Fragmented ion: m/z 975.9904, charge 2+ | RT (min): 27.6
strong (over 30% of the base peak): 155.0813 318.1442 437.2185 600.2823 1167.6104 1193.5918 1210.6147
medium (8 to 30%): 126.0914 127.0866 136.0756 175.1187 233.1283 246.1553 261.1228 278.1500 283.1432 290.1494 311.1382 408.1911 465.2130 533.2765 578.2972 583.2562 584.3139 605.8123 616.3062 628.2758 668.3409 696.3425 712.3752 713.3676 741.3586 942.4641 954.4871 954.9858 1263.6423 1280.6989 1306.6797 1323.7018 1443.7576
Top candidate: GPYFYLPK[+43.0058]TESHLEAR - 90%
Modified residues: carbamylation on K8
Molecular formula: C90H131N23O26
Calculated mass: 1949.9636 Da
Mass error: +1.4 ppm
Matched intensity: 68%
Bonds covered: 9 of 15
Protein: Malate synthase (aceB1, Q9RKU9)
Residues: 211-226
Taxon: Streptomyces coelicolor
Observed mass: 1949.966 Da
Explained peaks:
127.0866 → a(2)
136.0756 → Y immonium
155.0813 → b(2)
175.1187 → y(1)
233.1283 → int PY-CO
246.1553 → y(2)
261.1228 → int PY
283.1432 → int YF-CO
290.1494 → a(3)
311.1382 → int YF
318.1442 → b(3)
408.1911 → int PYF
437.2185 → a(4)
465.2130 → b(4)
600.2823 → a(5)
605.8123 → y(10)++
628.2758 → b(5)
712.3752 → y(6)
713.3676 → a(6)
741.3586 → b(6)
942.4641 → y(8)
1193.5918 → y(10)-NH3
1210.6147 → y(10)
1306.6797 → y(11)-NH3
1323.7018 → y(11)

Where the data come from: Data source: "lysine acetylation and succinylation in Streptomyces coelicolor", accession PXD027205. The origin of the sample is Streptomyces coelicolor. The study maps lysine acetylation and succinylation in Streptomyces coelicolor and tests how deleting the sirtuin-type deacylases CobB1 and CobB2 changes them. Wild type was profiled for the acetylome, and wild type, ∆SccobB1 and ∆SccobB2 were quantified in three biological replicates after antibody enrichment of acetylated or succinylated peptides. Experimental condition: strain: M145; material: mycelium cells; medium: TSB with 50 mM glucose; time: log phase, 2 days. Digestion protease: trypsin. These are HCD spectra acquired on Q Exactive HF-X.